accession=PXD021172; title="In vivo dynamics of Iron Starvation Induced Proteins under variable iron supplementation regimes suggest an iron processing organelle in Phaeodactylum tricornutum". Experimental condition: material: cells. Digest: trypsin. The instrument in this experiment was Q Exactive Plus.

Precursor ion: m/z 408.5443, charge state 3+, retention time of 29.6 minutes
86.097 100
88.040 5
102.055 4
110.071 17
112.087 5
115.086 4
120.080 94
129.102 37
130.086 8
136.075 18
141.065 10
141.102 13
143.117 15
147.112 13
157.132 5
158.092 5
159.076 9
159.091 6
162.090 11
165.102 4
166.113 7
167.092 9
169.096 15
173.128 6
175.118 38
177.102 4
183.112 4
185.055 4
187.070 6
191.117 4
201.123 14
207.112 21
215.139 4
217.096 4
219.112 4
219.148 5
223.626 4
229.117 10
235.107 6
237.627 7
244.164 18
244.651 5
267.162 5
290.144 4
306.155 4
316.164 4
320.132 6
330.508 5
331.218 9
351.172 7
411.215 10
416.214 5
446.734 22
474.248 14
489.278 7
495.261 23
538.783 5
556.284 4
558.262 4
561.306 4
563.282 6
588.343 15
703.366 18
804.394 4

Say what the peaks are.
175.118 y1 +R, 331.218 y2 +R, 166.113 y2²⁺, 223.626 y3²⁺ +D, 411.215 y6²⁺ +FVE, 446.734 y7²⁺ +A, 495.261 y8²⁺ +P, 330.508 y8³⁺, 235.107 b2 +FS, 158.092 y1-NH3, 558.262 y4-NH3, 804.394 y6-NH3, 217.096 b2-H2O, 207.112 a2, 316.164 int(PAF), 88.040 immonium D, 102.055 immonium E, 112.087 immonium R-NH3, 120.080 immonium F

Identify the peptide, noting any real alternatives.
FSPAFVEDRR
Confidence: secure, 99%